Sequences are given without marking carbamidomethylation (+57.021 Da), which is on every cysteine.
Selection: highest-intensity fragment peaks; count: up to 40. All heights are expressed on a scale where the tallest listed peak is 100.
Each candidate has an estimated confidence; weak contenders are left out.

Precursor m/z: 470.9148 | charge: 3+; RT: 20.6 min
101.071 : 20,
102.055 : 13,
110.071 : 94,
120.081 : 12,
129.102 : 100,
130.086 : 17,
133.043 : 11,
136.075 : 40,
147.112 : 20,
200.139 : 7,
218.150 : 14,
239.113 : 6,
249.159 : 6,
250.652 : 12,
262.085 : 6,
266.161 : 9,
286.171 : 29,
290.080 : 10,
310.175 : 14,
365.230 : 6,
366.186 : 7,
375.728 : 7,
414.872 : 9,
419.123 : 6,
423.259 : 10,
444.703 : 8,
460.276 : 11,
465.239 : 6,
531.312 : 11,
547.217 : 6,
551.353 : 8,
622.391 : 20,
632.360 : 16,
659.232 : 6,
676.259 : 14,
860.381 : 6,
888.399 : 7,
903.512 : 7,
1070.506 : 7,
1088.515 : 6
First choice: KCEEEIAKLYK (confidence 99%)
Molecular formula: C62H103N15O20S
Backbone bonds with an ion: 7 of 10
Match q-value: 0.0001
Neutral mass: 1409.723 Da
Residues the ladder does not order: K1-E4
Fragment ions: imm. E 102.055; y1-H2O 129.102; y1-NH3 130.086; imm. C(cam) 133.043; imm. Y 136.075; y1 147.112; y2 310.175; internal-CEE 419.123; y3 423.259; parent-NH3+++ 465.239; b4 547.217; y4 551.353; y5 622.391; b5-NH3 659.232; b5 676.259; b7 860.381

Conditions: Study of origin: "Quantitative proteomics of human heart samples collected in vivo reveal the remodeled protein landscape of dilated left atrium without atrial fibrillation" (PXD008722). Sample organism: Homo sapiens. The sample: material: right atrium biopsy; clinical group: mitral valve regurgitation; fraction: 3. The protease here was trypsin. How were the spectra acquired? On Q Exactive, using HCD.